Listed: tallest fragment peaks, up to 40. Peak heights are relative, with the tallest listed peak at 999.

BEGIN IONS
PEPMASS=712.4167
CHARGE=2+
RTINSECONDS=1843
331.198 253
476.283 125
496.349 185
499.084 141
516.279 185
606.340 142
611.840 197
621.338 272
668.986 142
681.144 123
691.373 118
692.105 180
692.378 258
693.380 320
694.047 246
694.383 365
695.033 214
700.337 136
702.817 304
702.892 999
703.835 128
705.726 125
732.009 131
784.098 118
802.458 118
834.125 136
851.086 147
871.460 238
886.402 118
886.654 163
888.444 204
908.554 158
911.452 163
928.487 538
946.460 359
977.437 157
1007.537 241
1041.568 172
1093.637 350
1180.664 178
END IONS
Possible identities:
1. IVVALGGNALGQSPK (0.99)
Elemental formula: C63H110N18O19
Monoisotopic mass: 1422.8195 Da
Mass error: -0.4 ppm
Bond coverage: 7 of 14
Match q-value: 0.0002
Source protein: Carbamate kinase (arcC, U5NW08)
Taxon: Staphylococcus aureus
Measured neutral mass: 1422.819 Da
Identified fragments:
928.49 y10
1093.64 b12
331.20 y3
871.46 y9
496.35 b5
516.28 y5
1180.66 b13
1041.57 y11
911.45 y10-NH3
908.55 b10
606.34 y13(2+)

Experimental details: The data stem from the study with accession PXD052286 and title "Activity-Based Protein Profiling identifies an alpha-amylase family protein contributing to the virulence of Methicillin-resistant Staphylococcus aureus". Sample: Staphylococcus aureus. Sample details: strain: USA300 JE2; material: cells; medium: tryptic soy agar with 100 mM MgCl2; time: 24 h growth; extract: streptavidin enrichment of probe-labelled proteins. Proteins were cut into peptides with trypsin. Setup: LTQ Orbitrap, CID.